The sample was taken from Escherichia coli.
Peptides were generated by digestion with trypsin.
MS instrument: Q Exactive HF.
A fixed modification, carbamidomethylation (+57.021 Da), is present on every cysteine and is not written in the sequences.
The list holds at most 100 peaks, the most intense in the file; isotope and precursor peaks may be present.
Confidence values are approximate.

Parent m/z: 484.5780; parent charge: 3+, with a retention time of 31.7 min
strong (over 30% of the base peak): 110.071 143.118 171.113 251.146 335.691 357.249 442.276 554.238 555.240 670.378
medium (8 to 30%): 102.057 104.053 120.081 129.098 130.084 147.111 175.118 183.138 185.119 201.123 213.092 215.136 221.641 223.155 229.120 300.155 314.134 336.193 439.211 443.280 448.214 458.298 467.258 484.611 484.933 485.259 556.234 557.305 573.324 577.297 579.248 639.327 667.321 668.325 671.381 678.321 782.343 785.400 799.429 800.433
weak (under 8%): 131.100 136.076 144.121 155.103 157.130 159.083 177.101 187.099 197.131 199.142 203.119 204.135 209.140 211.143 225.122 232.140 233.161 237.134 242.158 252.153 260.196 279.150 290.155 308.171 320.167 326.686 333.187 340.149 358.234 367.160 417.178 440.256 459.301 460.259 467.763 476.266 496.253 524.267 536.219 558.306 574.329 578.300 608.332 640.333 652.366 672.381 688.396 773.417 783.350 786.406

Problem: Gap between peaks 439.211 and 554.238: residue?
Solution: The spacing of 115.027 matches aspartate (D), whose residue mass is 115.027.

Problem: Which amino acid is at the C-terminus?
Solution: K, that is, lysine.

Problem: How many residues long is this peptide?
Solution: Residue count: 13.

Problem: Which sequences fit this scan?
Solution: HLGMDIDPDTPLK
Est. probability: 99%
Not ruled out: none close

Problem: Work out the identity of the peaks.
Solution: 147.111 y1; 260.196 y2; 357.249 y3; 458.298 y4; 573.324 y5; 670.378 y6; 335.691 y6^2+; 785.400 y7; 251.146 b2; 308.171 b3; 439.211 b4; 554.238 b5; 667.321 b6; 782.343 b7; 130.084 y1-NH3; 652.366 y6-H2O; 326.686 y6-H2O^2+; 223.155 a2; 639.327 a6; 143.118 internal LG-CO; 171.113 internal LG; 201.123 internal DI-CO; 211.143 internal PL; 229.120 internal DI; 314.134 internal PDT; 417.178 internal LGMD; 524.267 internal PDTPL; 104.053 immonium M; 110.071 immonium H; 144.121 internal LG-CO isotope; 252.153 b2 isotope; 336.193 y6^2+ isotope; 459.301 y4 isotope; 555.240 b5 isotope; 574.329 y5 isotope; 640.333 a6 isotope; 668.325 b6 isotope; 671.381 y6 isotope; 672.381 y6 2nd isotope; 783.350 b7 isotope; 786.406 y7 isotope

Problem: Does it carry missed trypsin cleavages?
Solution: No missed sites.

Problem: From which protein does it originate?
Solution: Arabinose import ATP-binding protein AraG (araG, P0AAF5), residues 130 to 142.

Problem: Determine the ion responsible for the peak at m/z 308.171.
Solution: The peak at m/z 308.171 is b3: the first 3 residues (HLG), charge 1+.